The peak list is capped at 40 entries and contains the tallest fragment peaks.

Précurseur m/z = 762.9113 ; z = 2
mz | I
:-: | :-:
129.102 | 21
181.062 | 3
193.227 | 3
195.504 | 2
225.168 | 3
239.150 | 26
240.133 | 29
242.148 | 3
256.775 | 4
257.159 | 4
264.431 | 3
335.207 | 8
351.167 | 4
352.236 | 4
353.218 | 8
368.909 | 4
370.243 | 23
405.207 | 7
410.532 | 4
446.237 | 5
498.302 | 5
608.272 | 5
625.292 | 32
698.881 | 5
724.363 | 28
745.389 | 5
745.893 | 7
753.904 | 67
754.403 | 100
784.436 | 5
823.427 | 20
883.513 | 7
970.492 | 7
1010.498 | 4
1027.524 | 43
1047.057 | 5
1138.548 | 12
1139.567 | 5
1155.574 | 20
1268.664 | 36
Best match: QKLQGFVVGYNGSK, confident, 99%
Chemical formula: C69H109N19O20
Explained intensity: 88%
Protein: Intraflagellar transport protein 122 homolog (IFT122, Q9HBG6)
Protein positions: 588-601
Organism: Homo sapiens
Order taken from the database: G9-Y10, N11-K14
Annotated peaks: {"y(1)-H2O+": 129.102, "b(2)-H2O+": 239.150, "b(2)-NH3+": 240.133, "internal-LQ": 242.148, "b(2)+": 257.159, "b(3)-H2O+": 352.236, "b(3)-NH3+": 353.218, "b(3)+": 370.243, "y(4)+": 405.207, "internal-LQGF": 446.237, "b(4)+": 498.302, "y(6)+": 625.292, "y(13)++": 698.881, "y(7)+": 724.363, "prec-H2O++": 753.904, "prec-NH3++": 754.403, "b(7)-NH3+": 784.436, "y(8)+": 823.427, "y(9)+": 970.492, "y(10)-NH3+": 1010.498, "y(10)+": 1027.524, "y(11)-NH3+": 1138.548, "y(11)+": 1155.574, "y(12)+": 1268.664}

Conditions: Source species: Homo sapiens. Proteins were proteolysed with trypsin. The fragments were produced by HCD.